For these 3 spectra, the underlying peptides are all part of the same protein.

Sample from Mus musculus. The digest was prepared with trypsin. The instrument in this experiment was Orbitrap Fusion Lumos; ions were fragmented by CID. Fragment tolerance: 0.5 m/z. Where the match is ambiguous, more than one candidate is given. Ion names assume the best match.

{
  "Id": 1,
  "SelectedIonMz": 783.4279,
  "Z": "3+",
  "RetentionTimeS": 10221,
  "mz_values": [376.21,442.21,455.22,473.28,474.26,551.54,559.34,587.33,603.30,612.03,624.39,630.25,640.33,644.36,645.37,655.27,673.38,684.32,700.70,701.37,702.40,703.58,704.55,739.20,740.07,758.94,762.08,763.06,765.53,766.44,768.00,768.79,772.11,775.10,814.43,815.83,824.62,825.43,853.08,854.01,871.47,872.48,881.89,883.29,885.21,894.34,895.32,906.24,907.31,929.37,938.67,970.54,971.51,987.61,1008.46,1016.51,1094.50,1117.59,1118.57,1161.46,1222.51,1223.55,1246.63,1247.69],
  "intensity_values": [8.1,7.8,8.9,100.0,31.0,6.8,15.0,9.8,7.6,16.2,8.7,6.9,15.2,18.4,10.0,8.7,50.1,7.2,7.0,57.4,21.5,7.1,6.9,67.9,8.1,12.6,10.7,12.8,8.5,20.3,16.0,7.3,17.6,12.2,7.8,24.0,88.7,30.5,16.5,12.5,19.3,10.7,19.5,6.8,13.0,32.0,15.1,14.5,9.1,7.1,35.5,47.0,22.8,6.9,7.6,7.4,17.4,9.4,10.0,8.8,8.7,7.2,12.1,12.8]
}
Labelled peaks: 376.21 y1 +K[TMT6plex], 473.28 y2 +P, 587.33 y3 +N, 644.36 y4 +G, 701.37 y5 +G, 814.43 y6 +I, 739.20 y11++, 442.21 b2 +[TMT6plex]-LV, 871.47 b7, 970.54 b8 +V, 1117.59 b9 +F, 559.34 b9++, 1246.63 b10 +E, 768.00 b12++ +C[Carbamidomethyl]Q, 824.62 b13++ +I, 853.08 b14++ +G, 881.89 b15++ +G, 938.67 b16++ +N, 684.32 y5-NH3, 758.94 b12-H2O++, 929.37 b16-H2O++, 474.26 y2 M+1, 645.37 y4 M+1, 702.40 y5 M+1, 872.48 b7 M+1, 971.51 b8 M+1
Call: [TMT6plex]-LVEGGSVVFEC[Carbamidomethyl]QIGGNPK[TMT6plex]
Confidence: 99%

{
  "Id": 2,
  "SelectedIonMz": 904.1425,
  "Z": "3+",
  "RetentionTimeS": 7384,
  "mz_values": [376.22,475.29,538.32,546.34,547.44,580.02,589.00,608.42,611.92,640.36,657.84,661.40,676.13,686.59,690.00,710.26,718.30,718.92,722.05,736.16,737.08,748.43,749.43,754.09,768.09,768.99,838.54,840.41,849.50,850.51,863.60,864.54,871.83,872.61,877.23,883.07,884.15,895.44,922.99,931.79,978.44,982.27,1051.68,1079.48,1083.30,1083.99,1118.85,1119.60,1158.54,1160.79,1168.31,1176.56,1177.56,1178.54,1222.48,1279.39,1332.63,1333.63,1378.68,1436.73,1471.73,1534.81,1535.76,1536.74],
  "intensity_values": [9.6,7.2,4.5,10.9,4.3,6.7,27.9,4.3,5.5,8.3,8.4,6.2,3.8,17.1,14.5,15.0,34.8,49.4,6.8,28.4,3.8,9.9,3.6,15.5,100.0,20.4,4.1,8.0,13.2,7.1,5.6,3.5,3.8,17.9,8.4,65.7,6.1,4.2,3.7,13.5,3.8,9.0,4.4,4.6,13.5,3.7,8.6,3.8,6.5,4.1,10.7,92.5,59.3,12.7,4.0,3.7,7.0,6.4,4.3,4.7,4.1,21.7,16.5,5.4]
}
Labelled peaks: 376.22 y1 +K[TMT6plex], 475.29 y2 +V, 546.34 y3 +A, 661.40 y4 +D, 748.43 y5 +S, 849.50 y6 +T, 978.44 y7 +E, 1079.48 y8 +T, 1176.56 y9 +P, 589.00 y9++, 1332.63 y11 +GV, 883.07 y15++, 538.32 b7++, 1222.48 b8 +F, 611.92 b8++, 640.36 b9++ +G, 1378.68 b10 +V, 690.00 b10++, 718.30 b11++ +G, 1534.81 b12 +V, 768.09 b12++, 931.79 b15++ +PTE, 982.27 b16++ +T, 1083.30 b18++ +SD, 1118.85 b19++ +A, 1168.31 b20++ +V, 1158.54 y9-H2O, 657.84 y11-H2O++, 1471.73 y13-NH3, 547.44 y3 M+1, 749.43 y5 M+1, 850.51 y6 M+1, 1177.56 y9 M+1, 1333.63 y11 M+1, 1535.76 b12 M+1
Call: [TMT6plex]-RVM[Oxidation]AENEFGVGVPTETSDAVK[TMT6plex]
Confidence: 99%

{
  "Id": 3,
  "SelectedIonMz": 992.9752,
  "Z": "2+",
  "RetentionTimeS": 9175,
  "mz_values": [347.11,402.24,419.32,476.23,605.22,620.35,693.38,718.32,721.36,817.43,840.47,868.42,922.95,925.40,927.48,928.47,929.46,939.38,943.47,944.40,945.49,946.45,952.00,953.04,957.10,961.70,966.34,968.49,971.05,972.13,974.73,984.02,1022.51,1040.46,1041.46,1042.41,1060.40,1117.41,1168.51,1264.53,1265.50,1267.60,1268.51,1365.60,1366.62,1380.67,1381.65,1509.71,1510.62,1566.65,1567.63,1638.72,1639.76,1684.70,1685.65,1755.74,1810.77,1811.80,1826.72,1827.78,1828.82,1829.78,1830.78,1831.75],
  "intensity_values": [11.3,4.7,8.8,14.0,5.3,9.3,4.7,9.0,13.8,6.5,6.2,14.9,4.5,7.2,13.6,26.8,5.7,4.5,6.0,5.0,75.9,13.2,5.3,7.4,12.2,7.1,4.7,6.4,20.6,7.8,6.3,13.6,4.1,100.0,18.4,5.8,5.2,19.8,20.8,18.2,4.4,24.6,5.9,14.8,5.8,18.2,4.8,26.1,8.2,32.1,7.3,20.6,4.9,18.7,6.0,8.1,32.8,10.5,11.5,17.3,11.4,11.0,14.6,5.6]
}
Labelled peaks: 347.11 y3 +GDR, 476.23 y4 +E, 605.22 y5 +E, 718.32 y6 +L, 817.43 y7 +V, 945.49 y8 +Q, 1060.40 y9 +D, 1117.41 y10 +G, 1264.53 y11 +F, 1365.60 y12 +T, 1684.70 y14 +TW[Dioxidation], 402.24 b2 +[TMT6plex]-AT, 620.35 b3 +W[Dioxidation], 721.36 b4 +T, 868.42 b5 +F, 925.40 b6 +G, 1040.46 b7 +D, 1168.51 b8 +Q, 1267.60 b9 +V, 1380.67 b10 +L, 1509.71 b11 +E, 1638.72 b12 +E, 1810.77 b14 +GD, 927.48 y8-H2O, 928.47 y8-NH3, 1566.65 y13-NH3, 1022.51 b7-H2O, 693.38 a4, 840.47 a5, 984.02 parent-H2O++, 929.46 y8-NH3 M+1, 946.45 y8 M+1, 1041.46 b7 M+1, 1265.50 y11 M+1, 1268.51 b9 M+1, 1366.62 y12 M+1, 1381.65 b10 M+1, 1510.62 b11 M+1, 1567.63 y13-NH3 M+1, 1639.76 b12 M+1, 1685.65 y14 M+1, 1811.80 b14 M+1
Call: [TMT6plex]-ATW[Dioxidation]TFGDQVLEEGDR
Confidence: 90%

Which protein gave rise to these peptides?
Titin (Ttn, A2ASS6).